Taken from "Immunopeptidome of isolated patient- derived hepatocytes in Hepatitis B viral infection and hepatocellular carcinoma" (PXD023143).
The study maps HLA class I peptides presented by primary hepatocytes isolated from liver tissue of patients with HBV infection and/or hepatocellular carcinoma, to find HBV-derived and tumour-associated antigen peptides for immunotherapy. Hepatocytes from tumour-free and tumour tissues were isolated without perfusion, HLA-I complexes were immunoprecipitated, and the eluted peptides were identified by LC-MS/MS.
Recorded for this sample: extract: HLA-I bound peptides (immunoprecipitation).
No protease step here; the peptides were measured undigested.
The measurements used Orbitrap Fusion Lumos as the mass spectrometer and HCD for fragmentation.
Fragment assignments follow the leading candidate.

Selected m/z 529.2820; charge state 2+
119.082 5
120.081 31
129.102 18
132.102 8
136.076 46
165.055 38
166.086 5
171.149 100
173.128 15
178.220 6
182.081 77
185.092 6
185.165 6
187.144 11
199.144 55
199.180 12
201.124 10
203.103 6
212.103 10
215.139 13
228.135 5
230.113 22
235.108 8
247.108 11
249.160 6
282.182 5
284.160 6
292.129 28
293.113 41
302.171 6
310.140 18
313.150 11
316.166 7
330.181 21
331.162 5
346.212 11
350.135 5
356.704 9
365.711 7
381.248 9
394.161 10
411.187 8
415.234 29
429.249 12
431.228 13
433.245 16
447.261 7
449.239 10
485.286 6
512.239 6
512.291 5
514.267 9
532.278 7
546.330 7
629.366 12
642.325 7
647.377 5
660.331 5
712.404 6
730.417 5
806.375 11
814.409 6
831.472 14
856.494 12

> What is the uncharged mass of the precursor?
The neutral mass is 1056.549 Da, from (m/z − 1.00728) × 2.

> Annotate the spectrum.
* 182.081 = y1 +Y
* 310.140 = y2 +Q
* 411.187 = y3 +T
* 512.239 = y4 +T
* 199.144 = b2 +VV
* 346.212 = b3 +F
* 433.245 = b4 +S
* 546.330 = b5 +I
* 647.377 = b6 +T
* 292.129 = y2-18
* 293.113 = y2-17
* 394.161 = y3-17
* 415.234 = b4-18
* 629.366 = b6-18
* 730.417 = b7-18
* 171.149 = a2
* 173.128 = internal SI-28
* 185.092 = internal TT-18
* 187.144 = internal IT-28
* 201.124 = internal SI
* 203.103 = internal TT
* 212.103 = internal TQ-18
* 215.139 = internal IT
* 230.113 = internal TQ
* 235.108 = internal FS
* 284.160 = internal SIT-18
* 302.171 = internal SIT
* 313.150 = internal TTQ-18
* 331.162 = internal TTQ
* 447.261 = internal VFSI
* 449.239 = internal FSIT
* 120.081 = imm F
* 136.076 = imm Y

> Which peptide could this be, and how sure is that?
VVFSITTQY
Probability correct: 0.99

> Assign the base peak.
The peak at m/z 171.149 is a2: the first 2 residues (VV), charge 1+, minus CO.

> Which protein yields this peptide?
Phosphatidate phosphatase LPIN2 (LPIN2, Q92539), residues 658 to 666.

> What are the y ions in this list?
y1, y2, y3 and y4.